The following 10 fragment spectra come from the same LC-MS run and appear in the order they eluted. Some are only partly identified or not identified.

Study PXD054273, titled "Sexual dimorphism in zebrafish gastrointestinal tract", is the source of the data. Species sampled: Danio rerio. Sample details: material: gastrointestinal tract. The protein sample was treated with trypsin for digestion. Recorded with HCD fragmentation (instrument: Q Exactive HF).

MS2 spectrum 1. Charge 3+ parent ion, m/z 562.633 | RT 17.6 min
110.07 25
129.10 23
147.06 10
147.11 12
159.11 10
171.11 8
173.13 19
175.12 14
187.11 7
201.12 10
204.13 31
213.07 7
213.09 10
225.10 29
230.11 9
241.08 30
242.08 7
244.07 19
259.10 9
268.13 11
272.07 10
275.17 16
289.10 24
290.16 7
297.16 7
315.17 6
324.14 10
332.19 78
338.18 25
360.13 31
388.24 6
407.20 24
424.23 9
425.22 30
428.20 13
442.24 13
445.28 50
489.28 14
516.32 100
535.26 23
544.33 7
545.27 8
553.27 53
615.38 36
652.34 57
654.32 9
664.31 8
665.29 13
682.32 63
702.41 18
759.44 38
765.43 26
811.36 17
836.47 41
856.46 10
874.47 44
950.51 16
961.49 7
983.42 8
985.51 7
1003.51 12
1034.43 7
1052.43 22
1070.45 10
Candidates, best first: {"KQNAELQDELRDVK": "45%"}
Measured neutral mass: 1684.877 Da
Peak assignments: 129.10 y1-H2O+, 147.11 y1+, 424.23 b4-H2O+, 425.22 b4-NH3+, 442.24 b4+, 553.27 b5-H2O+, 759.44 y6+, 856.46 y7-H2O+, 874.47 y7+, 985.51 y8-NH3+

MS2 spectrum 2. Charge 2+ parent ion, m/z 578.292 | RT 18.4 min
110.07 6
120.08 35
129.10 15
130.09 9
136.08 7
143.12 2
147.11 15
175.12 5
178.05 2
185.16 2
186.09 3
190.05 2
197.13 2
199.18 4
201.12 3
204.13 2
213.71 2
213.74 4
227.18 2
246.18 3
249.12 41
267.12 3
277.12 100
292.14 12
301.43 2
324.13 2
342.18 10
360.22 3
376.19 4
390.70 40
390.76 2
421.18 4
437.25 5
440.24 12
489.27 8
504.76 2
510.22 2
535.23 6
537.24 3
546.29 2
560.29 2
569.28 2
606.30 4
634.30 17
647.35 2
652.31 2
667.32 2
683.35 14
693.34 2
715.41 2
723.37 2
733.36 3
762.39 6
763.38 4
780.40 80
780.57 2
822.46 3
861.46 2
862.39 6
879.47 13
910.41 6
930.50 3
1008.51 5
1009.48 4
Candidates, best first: {"FEVPH[Carbamidomethyl]ENVK": "70%"}
Measured neutral mass: 1154.569 Da
Peak assignments: 110.07 H immonium, 120.08 F immonium, 129.10 y1-H2O+, 130.09 y1-NH3+, 147.11 y1+, 197.13 internal VP, 246.18 y2+, 249.12 a2+, 277.12 b2+, 292.14 internal PH[Carbamidomethyl], 324.13 internal H[Carbamidomethyl]E, 342.18 y5++, 360.22 y3+, 376.19 b3+, 390.70 y6++, 421.18 internal PH[Carbamidomethyl]E, 440.24 y7++, 489.27 y4+, 504.76 y8++, 535.23 internal PH[Carbamidomethyl]EN, 537.24 internal H[Carbamidomethyl]ENV, 569.28 prec-H2O++, 634.30 internal PH[Carbamidomethyl]ENV, 667.32 b5+, 683.35 y5+, 762.39 y6-H2O+, 763.38 y6-NH3+, 780.40 y6+, 861.46 y7-H2O+, 879.47 y7+, 910.41 b7+, 1008.51 y8+, 1009.48 b8+

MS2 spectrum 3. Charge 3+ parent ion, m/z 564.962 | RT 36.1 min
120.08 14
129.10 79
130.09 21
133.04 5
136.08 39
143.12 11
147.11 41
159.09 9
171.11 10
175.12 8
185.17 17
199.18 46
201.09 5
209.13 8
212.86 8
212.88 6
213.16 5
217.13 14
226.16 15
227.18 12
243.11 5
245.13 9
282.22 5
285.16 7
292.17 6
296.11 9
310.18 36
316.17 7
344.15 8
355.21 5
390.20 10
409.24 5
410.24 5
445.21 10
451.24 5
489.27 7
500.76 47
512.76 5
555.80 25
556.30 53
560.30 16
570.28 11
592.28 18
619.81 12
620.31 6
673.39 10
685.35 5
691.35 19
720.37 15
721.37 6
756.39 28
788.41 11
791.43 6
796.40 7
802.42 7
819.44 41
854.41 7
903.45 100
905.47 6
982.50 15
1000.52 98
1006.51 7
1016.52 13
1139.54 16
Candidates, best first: {"VAGNIVN[Deamidated]DINEHLQR": "65%"}
Measured neutral mass: 1691.864 Da
Peak assignments: 143.12 a2+, 171.11 b2+, 175.12 y1+, 512.76 y8++, 570.28 y9++, 619.81 y10++, 796.40 y6+, 1006.51 y8-H2O+, 1139.54 y9+

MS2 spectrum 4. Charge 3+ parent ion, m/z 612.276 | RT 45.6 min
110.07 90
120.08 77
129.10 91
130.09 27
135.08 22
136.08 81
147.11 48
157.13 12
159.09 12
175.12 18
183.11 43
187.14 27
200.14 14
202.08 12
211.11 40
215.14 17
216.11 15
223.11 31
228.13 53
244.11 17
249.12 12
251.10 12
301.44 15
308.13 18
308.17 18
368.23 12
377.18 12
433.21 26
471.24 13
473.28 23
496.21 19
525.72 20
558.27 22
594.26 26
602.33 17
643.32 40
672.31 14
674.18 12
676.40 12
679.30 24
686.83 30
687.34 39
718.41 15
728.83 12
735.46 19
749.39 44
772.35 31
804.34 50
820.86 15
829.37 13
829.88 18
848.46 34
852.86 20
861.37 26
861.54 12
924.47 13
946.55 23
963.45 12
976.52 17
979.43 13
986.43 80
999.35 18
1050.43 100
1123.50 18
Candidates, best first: {"LNSYGIHPFYM[Oxidation]GM[Dioxidation]EK": "85%"}
Elemental formula: C82H119N19O25S2; Measured neutral mass: 1833.806 Da
Peak assignments: 110.07 H immonium, 120.08 F immonium, 129.10 y1-H2O+, 130.09 y1-NH3+, 136.08 Y immonium, 147.11 y1+, 200.14 a2+, 202.08 internal NS, 211.11 b2-NH3+, 223.11 internal SY-CO, 228.13 b2+, 251.10 internal SY, 308.13 internal SYG, 496.21 y4+, 525.72 y8++, 679.30 y11++, 772.35 y13-CH4SO++, 804.34 y13++, 829.37 y14-CH4SO++, 829.88 y14-CH4SO++ isotope, 852.86 y14-NH3++, 861.37 y14++, 986.43 y8-CH4SO+, 1050.43 y8+

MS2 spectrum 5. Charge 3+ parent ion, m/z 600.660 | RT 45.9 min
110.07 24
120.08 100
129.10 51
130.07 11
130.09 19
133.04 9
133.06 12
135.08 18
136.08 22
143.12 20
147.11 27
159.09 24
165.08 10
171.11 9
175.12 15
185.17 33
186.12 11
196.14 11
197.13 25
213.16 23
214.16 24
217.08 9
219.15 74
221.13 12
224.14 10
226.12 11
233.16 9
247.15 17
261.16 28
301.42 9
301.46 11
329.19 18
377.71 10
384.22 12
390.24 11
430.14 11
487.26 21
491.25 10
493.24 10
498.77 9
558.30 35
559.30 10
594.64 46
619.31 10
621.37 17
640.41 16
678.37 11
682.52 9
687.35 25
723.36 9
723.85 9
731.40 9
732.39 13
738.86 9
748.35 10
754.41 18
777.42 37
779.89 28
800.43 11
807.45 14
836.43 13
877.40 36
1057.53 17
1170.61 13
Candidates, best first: {"FVPTK[Carbamidomethyl]IEQLEAGTPGR": "90%"}
Elemental formula: C80H130N22O25; Measured neutral mass: 1798.958 Da
Peak assignments: 120.08 F immonium, 175.12 y1+, 219.15 a2+, 247.15 b2+, 329.19 y3+, 384.22 internal PTK[Carbamidomethyl], 487.26 y5+, 558.30 y6+, 678.37 y12++, 687.35 y7+, 754.41 internal PTK[Carbamidomethyl]IEQ, 777.42 y14++, 800.43 y8+, 1057.53 y10+, 1170.61 y11+

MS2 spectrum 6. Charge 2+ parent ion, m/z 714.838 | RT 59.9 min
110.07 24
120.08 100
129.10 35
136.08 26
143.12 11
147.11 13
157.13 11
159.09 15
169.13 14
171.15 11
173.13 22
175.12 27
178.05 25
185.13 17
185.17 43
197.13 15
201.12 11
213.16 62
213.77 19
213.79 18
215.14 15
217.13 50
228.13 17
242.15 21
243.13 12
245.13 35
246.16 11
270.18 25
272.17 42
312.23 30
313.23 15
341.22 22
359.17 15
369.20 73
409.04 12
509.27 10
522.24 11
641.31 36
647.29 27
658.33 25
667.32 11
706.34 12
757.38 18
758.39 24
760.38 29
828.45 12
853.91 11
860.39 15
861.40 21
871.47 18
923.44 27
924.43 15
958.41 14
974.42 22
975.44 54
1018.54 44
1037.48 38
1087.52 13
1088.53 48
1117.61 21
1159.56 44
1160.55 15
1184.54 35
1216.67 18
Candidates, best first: {"FPFNYIYDH[Carbamidomethyl]R": "75%"}
Measured neutral mass: 1427.661 Da
Peak assignments: 110.07 H immonium, 120.08 F immonium, 136.08 Y immonium, 175.12 y1+, 217.13 a2+, 245.13 b2+, 359.17 internal PFN, 369.20 y2+, 522.24 internal PFNY, 641.31 y9++, 647.29 y4+, 760.38 y5+, 923.44 y6+, 1037.48 y7+, 1184.54 y8+

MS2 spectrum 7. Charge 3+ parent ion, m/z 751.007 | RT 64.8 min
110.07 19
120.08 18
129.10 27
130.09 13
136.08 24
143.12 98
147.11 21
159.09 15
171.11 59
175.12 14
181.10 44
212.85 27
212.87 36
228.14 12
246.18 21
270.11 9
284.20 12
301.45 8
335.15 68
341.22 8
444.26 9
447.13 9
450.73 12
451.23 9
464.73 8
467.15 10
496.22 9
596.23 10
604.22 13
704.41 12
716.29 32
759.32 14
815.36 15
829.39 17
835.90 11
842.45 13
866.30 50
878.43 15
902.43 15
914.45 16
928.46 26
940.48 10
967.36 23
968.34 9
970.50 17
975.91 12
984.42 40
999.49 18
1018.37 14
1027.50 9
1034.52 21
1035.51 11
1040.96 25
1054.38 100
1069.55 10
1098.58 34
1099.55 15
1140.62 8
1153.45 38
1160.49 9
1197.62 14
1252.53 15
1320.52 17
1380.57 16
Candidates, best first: {"GILGYTEHQVVSTDFN[Ammonia-loss]GDC[Carbamidomethyl]R": "70%"}
Measured neutral mass: 2249.999 Da
Peak assignments: 110.07 H immonium, 120.08 F immonium, 136.08 Y immonium, 143.12 a2+, 171.11 b2+, 175.12 y1+, 228.14 internal QV, 284.20 b3+, 335.15 y2+, 341.22 b4+, 604.22 y5+, 759.32 y13++, 866.30 y7+, 967.36 y8+, 975.91 y17-NH3++, 984.42 y17++, 999.49 b9+, 1040.96 y18++, 1054.38 y9+, 1098.58 b10+, 1153.45 y10+, 1197.62 b11+, 1252.53 y11+, 1380.57 y12+

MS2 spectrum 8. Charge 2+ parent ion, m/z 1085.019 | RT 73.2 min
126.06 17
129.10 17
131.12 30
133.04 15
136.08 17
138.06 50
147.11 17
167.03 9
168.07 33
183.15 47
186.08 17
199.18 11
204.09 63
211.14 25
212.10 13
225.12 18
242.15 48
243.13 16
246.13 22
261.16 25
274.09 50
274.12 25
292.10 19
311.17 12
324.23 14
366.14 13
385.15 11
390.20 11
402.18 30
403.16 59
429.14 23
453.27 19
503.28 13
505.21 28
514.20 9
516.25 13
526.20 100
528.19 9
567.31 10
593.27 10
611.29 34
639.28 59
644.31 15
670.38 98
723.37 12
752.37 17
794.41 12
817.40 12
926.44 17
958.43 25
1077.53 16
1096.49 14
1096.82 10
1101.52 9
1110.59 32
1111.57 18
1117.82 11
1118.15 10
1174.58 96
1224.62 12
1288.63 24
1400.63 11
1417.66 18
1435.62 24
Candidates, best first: {"C[Pyro-carbamidomethyl]LGDPLLENPPYM[Oxidation]PPLESK": "50%"}
Measured neutral mass: 2168.023 Da
Peak assignments: 129.10 y1-H2O+, 136.08 Y immonium, 147.11 y1+, 324.23 internal PLL, 429.14 b4+, 453.27 internal PLLE, 505.21 internal PPYM[Oxidation], 526.20 b5+, 567.31 internal PLLEN, 611.29 a6+, 639.28 b6+, 670.38 y6+, 752.37 b7+, 1077.53 y9+, 1110.59 y10-CH4SO+, 1174.58 y10+, 1224.62 y11-CH4SO+, 1288.63 y11+, 1400.63 y12-NH3+, 1417.66 y12+

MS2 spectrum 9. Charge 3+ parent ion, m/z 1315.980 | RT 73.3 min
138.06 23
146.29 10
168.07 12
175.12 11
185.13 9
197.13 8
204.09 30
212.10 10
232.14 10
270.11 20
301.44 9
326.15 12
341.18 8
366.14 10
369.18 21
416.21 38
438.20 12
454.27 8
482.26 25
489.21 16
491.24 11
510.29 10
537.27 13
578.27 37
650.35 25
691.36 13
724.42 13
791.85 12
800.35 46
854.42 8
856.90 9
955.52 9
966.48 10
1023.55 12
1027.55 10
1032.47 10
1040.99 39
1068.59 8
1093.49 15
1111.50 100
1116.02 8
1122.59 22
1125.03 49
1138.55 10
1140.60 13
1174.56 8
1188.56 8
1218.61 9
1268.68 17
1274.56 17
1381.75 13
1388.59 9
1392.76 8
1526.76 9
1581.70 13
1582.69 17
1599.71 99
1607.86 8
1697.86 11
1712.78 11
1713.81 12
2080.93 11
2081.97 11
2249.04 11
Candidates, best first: {"LAEPVTLSDTIQLGC[Carbamidomethyl]VPAPGDVLPNNYPC[Carbamidomethyl]YISGW[Oxidation]GR": "75%"}
Measured neutral mass: 3944.918 Da
Peak assignments: 175.12 y1+, 185.13 b2+, 197.13 internal PV, 212.10 internal PN, 232.14 y2+, 270.11 internal PGD, 326.15 internal PNN, 369.18 internal PGDV, 416.21 y3-H2O+, 438.20 internal PAPGD, 482.26 internal PGDVL, 489.21 internal PNNY, 491.24 y4+, 510.29 b5+, 537.27 internal PAPGDV, 578.27 y5+, 691.36 y6+, 724.42 b7+, 791.85 y13-NH3++, 800.35 y13++, 854.42 y7+, 856.90 y14++, 1027.55 b10+, 1032.47 y18-NH3++, 1040.99 y18++, 1093.49 y9-H2O+, 1111.50 y9+, 1116.02 y20-H2O++, 1122.59 b11-H2O+, 1125.03 y20++, 1140.60 b11+, 1174.56 y21++, 1268.68 b12+, 1274.56 y10+, 1381.75 b13+, 1388.59 y11+, 1581.70 y13-H2O+, 1582.69 y13-NH3+, 1599.71 y13+, 1697.86 b16+, 1712.78 y14+, 2080.93 y18+, 2249.04 y20+

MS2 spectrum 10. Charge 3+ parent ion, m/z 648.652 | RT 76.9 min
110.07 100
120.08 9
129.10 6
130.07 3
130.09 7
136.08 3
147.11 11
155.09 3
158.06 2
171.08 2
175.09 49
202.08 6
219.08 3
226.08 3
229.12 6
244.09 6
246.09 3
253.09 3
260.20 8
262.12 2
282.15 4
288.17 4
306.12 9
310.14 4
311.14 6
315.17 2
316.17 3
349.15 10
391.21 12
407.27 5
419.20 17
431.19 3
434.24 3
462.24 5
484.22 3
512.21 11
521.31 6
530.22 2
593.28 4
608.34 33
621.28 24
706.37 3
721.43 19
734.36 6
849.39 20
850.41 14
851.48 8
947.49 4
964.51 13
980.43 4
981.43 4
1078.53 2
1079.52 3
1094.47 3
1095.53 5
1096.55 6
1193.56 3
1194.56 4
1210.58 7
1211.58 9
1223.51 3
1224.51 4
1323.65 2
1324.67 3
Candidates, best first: {"HDALW[Oxidation]ID[Dehydrated]MNEISNFIK": "90%"}
Elemental formula: C88H130N22O26S; Measured neutral mass: 1942.934 Da
Peak assignments: 110.07 H immonium, 120.08 F immonium, 129.10 y1-H2O+, 130.09 y1-NH3+, 147.11 y1+, 202.08 internal SN, 226.08 internal NE-H2O, 244.09 internal NE, 246.09 internal MN, 253.09 b2+, 260.20 y2+, 262.12 internal NF, 288.17 internal LW[Oxidation]-CO, 306.12 b3-H2O+, 311.14 b5-H2O++, 315.17 internal ISN, 316.17 internal LW[Oxidation], 349.15 internal SNF, 407.27 y3+, 419.20 b4-H2O+, 462.24 internal ISNF, 521.31 y4+, 608.34 y5+, 621.28 b5-H2O+, 721.43 y6+, 734.36 b6-H2O+, 849.39 b7+, 947.49 y8-NH3+, 964.51 y8+, 980.43 b8+, 981.43 b8+ isotope, 1078.53 y9-NH3+, 1079.52 y9-NH3+ isotope, 1094.47 b9+, 1223.51 b10+, 1224.51 b10+ isotope